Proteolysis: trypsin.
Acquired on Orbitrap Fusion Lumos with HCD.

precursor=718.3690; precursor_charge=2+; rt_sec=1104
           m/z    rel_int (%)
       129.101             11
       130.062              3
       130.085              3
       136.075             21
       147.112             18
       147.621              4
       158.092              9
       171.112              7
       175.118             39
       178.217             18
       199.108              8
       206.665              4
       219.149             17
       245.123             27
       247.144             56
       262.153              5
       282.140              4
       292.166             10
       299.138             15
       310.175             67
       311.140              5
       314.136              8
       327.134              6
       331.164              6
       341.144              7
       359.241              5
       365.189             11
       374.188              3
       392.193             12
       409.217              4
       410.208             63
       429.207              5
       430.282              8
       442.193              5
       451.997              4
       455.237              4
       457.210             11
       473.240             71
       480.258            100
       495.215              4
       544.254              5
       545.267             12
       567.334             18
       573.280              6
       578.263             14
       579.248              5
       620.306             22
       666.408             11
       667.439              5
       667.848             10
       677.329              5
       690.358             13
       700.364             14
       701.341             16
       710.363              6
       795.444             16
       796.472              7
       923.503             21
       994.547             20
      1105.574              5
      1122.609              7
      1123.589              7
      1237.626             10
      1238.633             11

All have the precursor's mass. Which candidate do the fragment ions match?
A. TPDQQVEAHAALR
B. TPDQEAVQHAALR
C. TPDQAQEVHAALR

C
Looking at matched b and y ions, we get 11 for A, 11 for B and 14 for C.

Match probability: 0.99
Matched peaks:
175.118 y1
923.503 y8
994.547 y9
567.334 y5
795.444 y7
666.408 y6
1238.633 y11 isotope
1237.626 y11
667.848 y12++
158.092 y1-NH3
430.282 y4
314.136 b3
199.108 b2
171.112 a2
341.144 PDQ internal
1122.609 y10
442.193 b4
1105.574 y10-NH3
359.241 y3
495.215 b5-H2O